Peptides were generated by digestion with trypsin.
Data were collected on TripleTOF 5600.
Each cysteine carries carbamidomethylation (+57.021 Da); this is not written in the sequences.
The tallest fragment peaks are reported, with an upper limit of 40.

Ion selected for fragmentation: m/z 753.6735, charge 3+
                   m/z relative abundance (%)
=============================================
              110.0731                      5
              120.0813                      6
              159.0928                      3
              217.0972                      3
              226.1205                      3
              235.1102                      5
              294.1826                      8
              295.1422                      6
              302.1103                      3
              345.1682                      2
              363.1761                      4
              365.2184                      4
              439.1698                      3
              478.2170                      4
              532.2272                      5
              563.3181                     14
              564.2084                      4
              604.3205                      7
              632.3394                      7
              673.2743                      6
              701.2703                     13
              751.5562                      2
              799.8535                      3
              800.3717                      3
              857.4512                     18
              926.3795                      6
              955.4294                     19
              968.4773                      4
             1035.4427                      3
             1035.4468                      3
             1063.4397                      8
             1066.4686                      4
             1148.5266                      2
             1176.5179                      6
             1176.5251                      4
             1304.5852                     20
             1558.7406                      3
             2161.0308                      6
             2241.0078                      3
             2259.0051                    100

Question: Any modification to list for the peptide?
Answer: Yes, the peptide has phosphorylation on S13.

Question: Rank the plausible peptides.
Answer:
1) FDWDHPQHLQPQS[Phospho]PTAFK (confidence 99%)

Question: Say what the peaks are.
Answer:
2259.0051 → prec
1304.5852 → b10
955.4294 → y8
857.4512 → y8-H3PO4
563.3181 → y5
701.2703 → b5
1063.4397 → b8
294.1826 → y2
632.3394 → y6-H3PO4
604.3205 → internal-PQHLQ
926.3795 → b7
673.2743 → a5
120.0813 → Imm-F
110.0731 → Imm-H
532.2272 → b8^2+
235.1102 → a2
363.1761 → internal-HPQ
478.2170 → y8^2+
564.2084 → b4
365.2184 → y3
1066.4686 → y9-NH3
1176.5251 → b9
1558.7406 → y13
226.1205 → internal-PQ
159.0928 → Imm-W
1035.4427 → a8
799.8535 → b13-H3PO4^2+
439.1698 → internal-WDH
1148.5266 → a9

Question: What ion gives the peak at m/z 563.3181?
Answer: m/z 563.3181 is assigned as y5, that is, the last 5 residues (PTAFK), charge 1+.

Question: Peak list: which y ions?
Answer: y2, y3, y5, y8 and y13.